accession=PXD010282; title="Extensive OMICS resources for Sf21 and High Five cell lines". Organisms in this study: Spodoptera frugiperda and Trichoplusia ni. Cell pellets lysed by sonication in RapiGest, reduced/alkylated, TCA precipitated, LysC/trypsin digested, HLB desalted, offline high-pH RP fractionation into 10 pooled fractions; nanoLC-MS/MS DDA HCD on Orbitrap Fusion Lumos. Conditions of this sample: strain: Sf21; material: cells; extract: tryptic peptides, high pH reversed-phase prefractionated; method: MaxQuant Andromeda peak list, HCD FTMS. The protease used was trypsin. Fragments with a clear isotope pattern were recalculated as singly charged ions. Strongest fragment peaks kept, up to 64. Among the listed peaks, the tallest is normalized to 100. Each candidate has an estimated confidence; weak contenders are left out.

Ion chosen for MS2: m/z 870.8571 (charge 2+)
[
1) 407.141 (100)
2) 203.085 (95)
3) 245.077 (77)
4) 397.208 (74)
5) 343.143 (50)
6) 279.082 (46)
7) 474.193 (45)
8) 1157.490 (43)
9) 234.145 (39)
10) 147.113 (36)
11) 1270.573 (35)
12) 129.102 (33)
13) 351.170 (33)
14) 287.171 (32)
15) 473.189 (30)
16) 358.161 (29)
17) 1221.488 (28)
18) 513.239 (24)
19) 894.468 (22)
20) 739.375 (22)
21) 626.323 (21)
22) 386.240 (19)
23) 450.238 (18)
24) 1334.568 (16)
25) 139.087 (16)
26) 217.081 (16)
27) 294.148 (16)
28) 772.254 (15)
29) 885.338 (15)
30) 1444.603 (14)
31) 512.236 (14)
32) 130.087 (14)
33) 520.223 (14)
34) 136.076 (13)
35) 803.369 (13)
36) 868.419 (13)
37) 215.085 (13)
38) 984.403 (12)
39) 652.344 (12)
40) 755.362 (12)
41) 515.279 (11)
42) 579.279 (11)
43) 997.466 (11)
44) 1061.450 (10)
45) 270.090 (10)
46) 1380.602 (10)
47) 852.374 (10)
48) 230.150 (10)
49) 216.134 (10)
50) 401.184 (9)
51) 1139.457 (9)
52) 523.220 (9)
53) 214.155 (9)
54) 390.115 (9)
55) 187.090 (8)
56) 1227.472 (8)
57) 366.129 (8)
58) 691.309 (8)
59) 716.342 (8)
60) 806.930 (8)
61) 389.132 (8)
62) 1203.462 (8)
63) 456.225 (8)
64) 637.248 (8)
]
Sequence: MM(+15.99)QLC(+57.02)EESHEVGM(+15.99)K (prob. 50%); alternatively M(+15.99)MQLC(+57.02)EESHEVGM(+15.99)K (prob. 45%)
Protein match: Synaptosomal-associated protein (LOC118275813, A0A9R0DE45)
Position in protein: 38-51
Neutral mass: 1739.700 Da
Assignments under the best match:
147.113	y1
294.148	y2
351.170	y3
450.238	y4
579.279	y5
716.342	y6
803.369	y7
1061.450	y9
1221.488	y10
1334.568	y11
279.082	b2
407.141	b3
520.223	b4
129.102	y1-H2O
130.087	y1-NH3
230.150	y2-CH4SO
287.171	y3-CH4SO
386.240	y4-CH4SO
515.279	y5-CH4SO
652.344	y6-CH4SO
739.375	y7-CH4SO
868.419	y8-CH4SO
1157.490	y10-CH4SO
1203.462	y10-H2O
1270.573	y11-CH4SO
1444.603	y12-H2O
215.085	b2-CH4SO
343.143	b3-CH4SO
389.132	b3-H2O
390.115	b3-NH3
456.225	b4-CH4SO
1227.472	b10-CH4SO